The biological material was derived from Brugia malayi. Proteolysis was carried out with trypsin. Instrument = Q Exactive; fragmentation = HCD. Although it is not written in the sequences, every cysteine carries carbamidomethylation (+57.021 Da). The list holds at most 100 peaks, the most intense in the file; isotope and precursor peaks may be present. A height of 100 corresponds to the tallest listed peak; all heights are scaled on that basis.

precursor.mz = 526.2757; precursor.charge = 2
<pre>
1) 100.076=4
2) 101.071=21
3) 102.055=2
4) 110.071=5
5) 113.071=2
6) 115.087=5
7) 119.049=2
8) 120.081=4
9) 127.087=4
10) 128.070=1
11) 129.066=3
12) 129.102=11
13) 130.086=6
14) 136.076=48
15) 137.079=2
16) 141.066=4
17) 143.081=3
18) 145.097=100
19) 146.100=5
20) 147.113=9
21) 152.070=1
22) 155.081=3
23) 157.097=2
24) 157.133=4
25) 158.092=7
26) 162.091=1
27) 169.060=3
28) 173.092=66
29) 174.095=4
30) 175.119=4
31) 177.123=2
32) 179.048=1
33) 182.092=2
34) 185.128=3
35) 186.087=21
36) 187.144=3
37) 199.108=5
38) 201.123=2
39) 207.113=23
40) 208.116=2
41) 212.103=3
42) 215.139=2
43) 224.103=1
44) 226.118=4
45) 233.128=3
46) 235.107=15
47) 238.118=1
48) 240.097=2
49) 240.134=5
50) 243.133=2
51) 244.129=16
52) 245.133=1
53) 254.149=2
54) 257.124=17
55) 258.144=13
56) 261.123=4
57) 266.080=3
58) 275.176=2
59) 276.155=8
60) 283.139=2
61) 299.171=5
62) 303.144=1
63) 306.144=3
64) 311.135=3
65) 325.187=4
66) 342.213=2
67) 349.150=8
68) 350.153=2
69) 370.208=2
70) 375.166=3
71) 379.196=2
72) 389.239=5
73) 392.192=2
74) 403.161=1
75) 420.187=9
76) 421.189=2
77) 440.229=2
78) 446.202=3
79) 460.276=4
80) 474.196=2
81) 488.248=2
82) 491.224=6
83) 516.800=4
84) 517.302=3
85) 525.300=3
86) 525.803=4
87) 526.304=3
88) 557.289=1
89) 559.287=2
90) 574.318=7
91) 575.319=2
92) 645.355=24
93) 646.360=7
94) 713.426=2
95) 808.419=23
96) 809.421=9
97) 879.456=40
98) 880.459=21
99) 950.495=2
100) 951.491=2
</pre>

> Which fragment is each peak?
[(147.113, "y1 +K"), (276.155, "y2 +E"), (389.239, "y3 +I"), (460.276, "y4 +A"), (574.318, "y5 +N"), (645.355, "y6 +A"), (808.419, "y7 +Y"), (879.456, "y8 +A"), (440.229, "y8^2+"), (950.495, "y9 +A"), (173.092, "b2 +TA"), (244.129, "b3 +A"), (129.102, "y1-18"), (130.086, "y1-17"), (258.144, "y2-18"), (557.289, "y5-17"), (155.081, "b2-18"), (226.118, "b3-18"), (145.097, "a2"), (115.087, "internal AA-28"), (143.081, "internal AA"), (157.133, "internal AI-28"), (158.092, "internal AN-28"), (185.128, "internal AI"), (186.087, "internal AN"), (207.113, "internal AY-28"), (215.139, "internal IE-28"), (235.107, "internal AY"), (243.133, "internal IE"), (257.124, "internal ANA"), (299.171, "internal NAI"), (306.144, "internal AAY"), (349.150, "internal YAN"), (370.208, "internal ANAI"), (420.187, "internal AYAN"), (102.055, "immonium E"), (136.076, "immonium Y"), (137.079, "immonium Y 13C"), (146.100, "a2 13C"), (174.095, "b2 13C"), (208.116, "internal AY-28 13C"), (245.133, "b3 13C"), (350.153, "internal YAN 13C"), (421.189, "internal AYAN 13C"), (575.319, "y5 13C"), (646.360, "y6 13C"), (809.421, "y7 13C"), (880.459, "y8 13C"), (951.491, "y9 13C")]

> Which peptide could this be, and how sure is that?
TAAYANAIEK - 0.99

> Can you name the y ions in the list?
y1, y2, y3, y4, y5, y6, y7, y8 and y9.

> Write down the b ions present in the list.
b2 and b3.

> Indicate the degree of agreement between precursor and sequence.
Compared with the calculated m/z (526.2746), the error amounts to +2.2 ppm.

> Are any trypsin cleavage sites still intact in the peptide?
Zero.